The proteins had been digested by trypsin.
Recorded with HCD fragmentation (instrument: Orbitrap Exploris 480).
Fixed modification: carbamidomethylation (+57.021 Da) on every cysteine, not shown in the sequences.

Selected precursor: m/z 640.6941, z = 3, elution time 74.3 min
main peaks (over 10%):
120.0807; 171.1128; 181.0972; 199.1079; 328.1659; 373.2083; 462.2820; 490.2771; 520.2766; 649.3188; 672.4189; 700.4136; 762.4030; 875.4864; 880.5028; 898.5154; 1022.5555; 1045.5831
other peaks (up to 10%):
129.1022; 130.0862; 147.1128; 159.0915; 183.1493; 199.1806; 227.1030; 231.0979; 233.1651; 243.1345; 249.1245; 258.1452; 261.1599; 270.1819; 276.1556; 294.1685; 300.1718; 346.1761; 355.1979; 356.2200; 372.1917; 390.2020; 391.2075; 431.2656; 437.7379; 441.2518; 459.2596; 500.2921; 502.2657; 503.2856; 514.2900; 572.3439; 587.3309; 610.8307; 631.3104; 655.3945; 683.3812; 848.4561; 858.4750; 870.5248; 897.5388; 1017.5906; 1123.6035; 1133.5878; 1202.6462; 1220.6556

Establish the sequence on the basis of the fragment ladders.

The precursor, m/z 640.6941 with charge state 3+, has neutral mass 1919.060 Da.

The y series is read from the C-terminus and starts from water plus a proton (19.018):
y1 147.1128: +128.0950 = K
y2 276.1556: +129.0428 = E
y3 373.2083: +97.0527 = P
y4 520.2766: +147.0683 = F
y5 649.3188: +129.0422 = E
y6 762.4030: +113.0842 = L/I
y7 875.4864: +113.0834 = L/I
y8 1022.5555: +147.0691 = F
y9 1123.6035: +101.0480 = T
y10 1220.6556: +97.0521 = P
Whole peptide (MH+) minus the last y ion: 699.41 = a gap (residues unknown)

Series: b; read from: N-terminus; start: a proton (1.007):
b? 391.2075: +390.2002 = a gap (residues unknown)
b? 490.2771: +99.0696 = V
b? 587.3309: +97.0538 = P
b? 700.4136: +113.0827 = L/I
b? 898.5154: +198.1018 = a mass that would fit P + T
b? 1045.5831: +147.0677 = F

Combined: (390.2002 Da)VPLPTFLLEFPEK. These steps give only the mass of each gap. L stands for leucine or isoleucine, which have the same mass.

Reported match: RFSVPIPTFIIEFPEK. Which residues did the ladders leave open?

390.2002 = RFS (calculated 390.202)
Its calculated mass is 1919.056 Da, and the precursor gives 1919.060.

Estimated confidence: 0.99
Explained peaks:
- 147.1128: y1
- 276.1556: y2
- 373.2083: y3
- 520.2766: y4
- 649.3188: y5
- 762.4030: y6
- 875.4864: y7
- 1022.5555: y8
- 1123.6035: y9
- 1220.6556: y10
- 610.8307: y10 2+
- 391.2075: b3
- 490.2771: b4
- 587.3309: b5
- 294.1685: b5 2+
- 700.4136: b6
- 898.5154: b8
- 1045.5831: b9
- 129.1022: y1-H2O
- 130.0862: y1-NH3
- 258.1452: y2-H2O
- 355.1979: y3-H2O
- 502.2657: y4-H2O
- 631.3104: y5-H2O
- 1202.6462: y10-H2O
- 683.3812: b6-NH3
- 880.5028: b8-H2O
- 441.2518: b8-NH3 2+
- 514.2900: b9-H2O 2+
- 462.2820: a4
- 672.4189: a6
- 870.5248: a8
- 1017.5906: a9
- 171.1128: internal-PT-CO
- 181.0972: internal-PT-H2O
- 199.1079: internal-PT
- 227.1030: internal-PE
- 233.1651: internal-FI-CO
- 243.1345: internal-IE
- 249.1245: internal-TF
- 261.1599: internal-FI
- 328.1659: internal-PTF-H2O
- 346.1761: internal-PTF
- 356.2200: internal-IIE
- 372.1917: internal-IEF-H2O
- 390.2020: internal-IEF
- 459.2596: internal-IPTF
- 503.2856: internal-FIIE
- 572.3439: internal-PTFII
- 120.0807: immonium F